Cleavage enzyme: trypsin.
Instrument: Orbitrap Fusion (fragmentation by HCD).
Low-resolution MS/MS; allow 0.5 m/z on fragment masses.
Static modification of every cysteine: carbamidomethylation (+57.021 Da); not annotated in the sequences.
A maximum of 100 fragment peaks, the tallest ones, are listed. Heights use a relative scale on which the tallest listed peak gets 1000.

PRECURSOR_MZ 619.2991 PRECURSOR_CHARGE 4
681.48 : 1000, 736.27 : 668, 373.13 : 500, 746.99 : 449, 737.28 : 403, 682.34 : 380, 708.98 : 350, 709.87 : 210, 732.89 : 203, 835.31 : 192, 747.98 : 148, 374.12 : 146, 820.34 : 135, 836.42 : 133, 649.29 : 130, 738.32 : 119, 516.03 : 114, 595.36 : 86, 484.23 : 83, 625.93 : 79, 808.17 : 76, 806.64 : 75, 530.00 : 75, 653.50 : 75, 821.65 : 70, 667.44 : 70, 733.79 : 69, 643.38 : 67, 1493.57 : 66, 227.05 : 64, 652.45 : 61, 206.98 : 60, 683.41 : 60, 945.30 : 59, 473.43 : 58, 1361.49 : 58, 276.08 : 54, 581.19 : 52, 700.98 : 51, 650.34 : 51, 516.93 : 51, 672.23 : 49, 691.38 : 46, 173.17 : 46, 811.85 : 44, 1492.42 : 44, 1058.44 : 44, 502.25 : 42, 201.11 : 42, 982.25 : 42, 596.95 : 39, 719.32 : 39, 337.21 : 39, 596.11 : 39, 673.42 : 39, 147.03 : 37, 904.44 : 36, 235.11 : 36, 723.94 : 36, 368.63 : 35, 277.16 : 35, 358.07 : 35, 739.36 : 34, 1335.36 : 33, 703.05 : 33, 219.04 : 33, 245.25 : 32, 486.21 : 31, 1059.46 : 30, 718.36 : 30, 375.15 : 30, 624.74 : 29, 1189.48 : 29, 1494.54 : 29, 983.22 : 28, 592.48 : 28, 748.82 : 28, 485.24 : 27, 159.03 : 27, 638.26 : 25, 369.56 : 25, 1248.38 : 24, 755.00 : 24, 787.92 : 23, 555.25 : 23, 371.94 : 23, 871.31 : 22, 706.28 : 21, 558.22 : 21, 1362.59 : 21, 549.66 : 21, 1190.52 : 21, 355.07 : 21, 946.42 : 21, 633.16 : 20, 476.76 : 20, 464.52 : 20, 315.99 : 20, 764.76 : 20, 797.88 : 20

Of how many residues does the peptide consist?
A total of 21 residues.

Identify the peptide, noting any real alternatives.
LSLDEIHHIMDGMFVSFEPEK
Conf.: 0.99

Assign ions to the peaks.
b12^2 681.48 | y6 736.27 | y3 373.13 | b13^2 746.99 | y6 iso1 737.28 | y12^2 708.98 | y7 835.31 | y3 iso1 374.12 | b14^2 820.34 | y7 iso1 836.42 | y5 649.29 | b10^2 595.36 | y4-H2O 484.23 | b12 1361.49 | y2 276.08 | y5 iso1 650.34 | b9 1058.44 | y4 502.25 | b2 201.11 | y1 147.03 | b9 iso1 1059.46 | b10 1189.48 | b5 558.22 | b12 iso1 1362.59 | b10 iso1 1190.52